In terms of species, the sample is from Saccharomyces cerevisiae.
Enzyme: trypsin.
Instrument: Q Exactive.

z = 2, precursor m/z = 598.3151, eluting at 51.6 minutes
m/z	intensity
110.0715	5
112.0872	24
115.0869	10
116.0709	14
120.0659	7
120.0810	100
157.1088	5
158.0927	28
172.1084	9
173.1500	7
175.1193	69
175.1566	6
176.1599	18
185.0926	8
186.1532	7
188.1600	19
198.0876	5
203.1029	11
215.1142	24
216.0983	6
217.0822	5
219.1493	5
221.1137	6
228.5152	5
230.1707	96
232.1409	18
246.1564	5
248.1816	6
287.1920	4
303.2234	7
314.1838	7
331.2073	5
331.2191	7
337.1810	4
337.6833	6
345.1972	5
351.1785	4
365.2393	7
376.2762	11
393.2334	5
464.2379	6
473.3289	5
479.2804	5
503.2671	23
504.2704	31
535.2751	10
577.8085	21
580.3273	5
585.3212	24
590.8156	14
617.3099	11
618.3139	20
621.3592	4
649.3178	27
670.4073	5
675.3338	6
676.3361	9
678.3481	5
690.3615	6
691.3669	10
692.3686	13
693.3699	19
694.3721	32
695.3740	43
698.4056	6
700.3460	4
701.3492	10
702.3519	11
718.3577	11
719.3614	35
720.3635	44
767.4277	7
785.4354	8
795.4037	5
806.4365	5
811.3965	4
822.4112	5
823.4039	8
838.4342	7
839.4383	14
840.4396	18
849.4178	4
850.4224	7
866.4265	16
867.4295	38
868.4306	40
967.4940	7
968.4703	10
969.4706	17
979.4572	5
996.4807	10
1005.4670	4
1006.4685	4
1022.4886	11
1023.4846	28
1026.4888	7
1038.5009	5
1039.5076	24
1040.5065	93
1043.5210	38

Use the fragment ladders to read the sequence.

Precursor: m/z 598.3151; charge: 2+; neutral mass: 1194.616 Da.

The y series is read from the C-terminus and starts from water plus a proton (19.018):
y1 175.1193: +156.1015 = R
y2 232.1409: +57.0216 = G
y3 331.2073: +99.0664 = V
y 693.3699: +362.1626 = a stretch of undetermined residues
Whole peptide (MH+) minus the last y ion: 502.25 = a stretch of undetermined residues

Beginning at a proton (1.007), read the b ions from the N-terminus:
b1 331.2191: +330.2118 = T with the terminal +229.16
b3 503.2671: +172.0480 = a gap, perhaps D + G
b4 617.3099: +114.0428 = N
b5 718.3577: +101.0478 = T

Joining the ladders at b 718.3577 and y 331.2073: 147.07 = F

From these steps alone: [+229.1629]-T<gap 172.0480>NTFVGR.

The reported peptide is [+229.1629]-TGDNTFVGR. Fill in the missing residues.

Gap 172.0480 -> GD (172.048)
Total: 1194.620 Da calculated, 1194.616 Da from the precursor.

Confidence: 99%
Peak annotations: 112.0872: Imm-R-NH3, 120.0810: Imm-F, 157.1088: y1-H2O, 158.0927: y1-NH3, 175.1193: y1, 215.1142: y2-NH3, 230.1707: whole tag, 232.1409: y2, 303.2234: a1, 314.1838: y3-NH3, 331.2073: y3, 331.2191: b1, 503.2671: b3, 617.3099: b4, 676.3361: y6-NH3, 690.3615: a5, 693.3699: y6, 700.3460: b5-H2O, 718.3577: b5